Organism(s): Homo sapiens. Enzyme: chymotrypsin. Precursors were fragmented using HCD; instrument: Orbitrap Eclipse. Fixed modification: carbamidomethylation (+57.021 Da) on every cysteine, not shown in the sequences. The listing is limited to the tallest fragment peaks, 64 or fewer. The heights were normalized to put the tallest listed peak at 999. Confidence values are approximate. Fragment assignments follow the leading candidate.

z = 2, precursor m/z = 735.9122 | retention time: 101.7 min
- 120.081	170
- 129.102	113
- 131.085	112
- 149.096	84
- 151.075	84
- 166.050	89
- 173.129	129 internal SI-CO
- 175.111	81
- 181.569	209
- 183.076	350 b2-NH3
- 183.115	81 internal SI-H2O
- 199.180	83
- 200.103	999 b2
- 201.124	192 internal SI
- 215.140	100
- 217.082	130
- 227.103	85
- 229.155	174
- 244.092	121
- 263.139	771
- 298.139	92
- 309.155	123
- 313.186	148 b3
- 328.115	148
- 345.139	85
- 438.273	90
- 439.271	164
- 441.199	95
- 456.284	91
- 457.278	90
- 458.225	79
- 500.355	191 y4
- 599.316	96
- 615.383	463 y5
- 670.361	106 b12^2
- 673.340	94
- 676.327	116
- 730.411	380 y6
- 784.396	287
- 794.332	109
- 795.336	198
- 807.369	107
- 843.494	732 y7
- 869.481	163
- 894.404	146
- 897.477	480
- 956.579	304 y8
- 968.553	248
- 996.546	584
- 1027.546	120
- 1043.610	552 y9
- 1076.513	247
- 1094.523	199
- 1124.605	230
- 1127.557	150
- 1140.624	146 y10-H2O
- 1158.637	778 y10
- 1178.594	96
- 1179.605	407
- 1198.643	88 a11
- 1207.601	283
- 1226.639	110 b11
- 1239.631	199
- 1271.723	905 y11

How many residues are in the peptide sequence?
The peptide has 13 residues.

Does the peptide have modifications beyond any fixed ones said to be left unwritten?
No reportable modification.

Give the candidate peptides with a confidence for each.
AQLDSIIDDRVIL (0.99)
Looks chimeric with: DVREVANLVQDTL [z=2] - b5 599.316, b7 784.396, b8 897.477, b9 996.546, b10 1124.605, b11 1239.631